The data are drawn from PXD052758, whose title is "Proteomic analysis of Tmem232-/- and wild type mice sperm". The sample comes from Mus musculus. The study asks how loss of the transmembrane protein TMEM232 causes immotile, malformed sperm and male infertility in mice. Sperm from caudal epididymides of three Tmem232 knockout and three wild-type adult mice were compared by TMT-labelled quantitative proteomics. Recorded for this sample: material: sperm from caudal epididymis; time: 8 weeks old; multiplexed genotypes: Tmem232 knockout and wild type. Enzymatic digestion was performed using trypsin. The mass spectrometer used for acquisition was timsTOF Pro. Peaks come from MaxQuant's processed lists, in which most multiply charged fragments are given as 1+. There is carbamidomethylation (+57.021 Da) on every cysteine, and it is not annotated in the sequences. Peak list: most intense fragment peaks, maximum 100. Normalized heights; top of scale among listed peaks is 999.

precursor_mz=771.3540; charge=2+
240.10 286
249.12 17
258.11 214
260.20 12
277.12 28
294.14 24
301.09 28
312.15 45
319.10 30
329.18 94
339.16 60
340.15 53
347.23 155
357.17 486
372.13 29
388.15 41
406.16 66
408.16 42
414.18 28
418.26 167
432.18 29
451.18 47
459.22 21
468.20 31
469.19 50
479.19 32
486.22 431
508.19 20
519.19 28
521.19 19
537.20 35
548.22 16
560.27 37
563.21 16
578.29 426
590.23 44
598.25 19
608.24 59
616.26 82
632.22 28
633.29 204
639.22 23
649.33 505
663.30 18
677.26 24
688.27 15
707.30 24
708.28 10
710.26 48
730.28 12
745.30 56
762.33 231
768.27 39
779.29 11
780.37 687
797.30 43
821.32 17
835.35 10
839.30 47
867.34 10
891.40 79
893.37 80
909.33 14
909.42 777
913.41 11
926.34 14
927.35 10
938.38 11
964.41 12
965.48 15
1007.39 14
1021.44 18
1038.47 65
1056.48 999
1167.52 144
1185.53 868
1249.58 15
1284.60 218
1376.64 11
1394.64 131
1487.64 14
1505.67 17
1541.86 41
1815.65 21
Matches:
1) (ac)-SQVEFEMACASLK [near certain, 99%]
Mods: acetylation on the N-terminus
Calculated mass: 1540.6902 Da
Mass error: +2.1 ppm
Intensity explained: 87%
Bond coverage: 10 of 12
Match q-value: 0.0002
From protein: Diazepam-binding inhibitor-like 5 (Dbil5, O09035)
Neutral mass: 1540.693 Da
Order not shown by the fragments: S1-Q2, L12-K13
Explained peaks: 260.20 is y2, 347.23 is y3, 418.26 is y4, 578.29 is y5, 649.33 is y6, 780.37 is y7, 909.42 is y8, 1056.48 is y9, 1185.53 is y10, 1284.60 is y11, 258.11 is b2, 357.17 is b3, 486.22 is b4, 633.29 is b5, 762.33 is b6, 893.37 is b7, 964.41 is b8, 891.40 is y8-H2O, 1038.47 is y9-H2O, 1167.52 is y10-H2O, 1394.64 is y12-H2O, 240.10 is b2-H2O, 339.16 is b3-H2O, 340.15 is b3-NH3, 468.20 is b4-H2O, 469.19 is b4-NH3, 616.26 is b5-NH3, 745.30 is b6-NH3, 329.18 is a3, 249.12 is int EF-CO, 277.12 is int EF, 301.09 is int CAS-H2O, 319.10 is int CAS, 408.16 is int FEM, 479.19 is int FEMA, 537.20 is int EFEM